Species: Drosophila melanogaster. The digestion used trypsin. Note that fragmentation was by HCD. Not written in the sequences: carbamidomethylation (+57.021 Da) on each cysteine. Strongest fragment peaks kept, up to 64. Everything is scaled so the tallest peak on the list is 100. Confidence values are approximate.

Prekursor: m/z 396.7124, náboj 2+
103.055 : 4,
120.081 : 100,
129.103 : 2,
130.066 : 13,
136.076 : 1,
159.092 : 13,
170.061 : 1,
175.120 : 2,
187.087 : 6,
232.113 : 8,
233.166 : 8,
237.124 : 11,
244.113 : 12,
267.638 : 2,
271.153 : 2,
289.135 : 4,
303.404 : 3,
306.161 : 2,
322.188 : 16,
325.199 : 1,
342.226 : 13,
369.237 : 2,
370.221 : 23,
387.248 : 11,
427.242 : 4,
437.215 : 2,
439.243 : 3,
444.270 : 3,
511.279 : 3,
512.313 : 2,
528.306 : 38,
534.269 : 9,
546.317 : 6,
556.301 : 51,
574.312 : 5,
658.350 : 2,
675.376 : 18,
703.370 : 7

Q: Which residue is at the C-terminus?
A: Alanine [A].

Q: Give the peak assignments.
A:
237.124,y2
271.153,b3
370.221,b4
556.301,b5
703.370,b6
342.226,a4
528.306,a5
675.376,a6
120.081,imm(F)
159.092,imm(W)

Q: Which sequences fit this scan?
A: RGGVWFA (fairly high)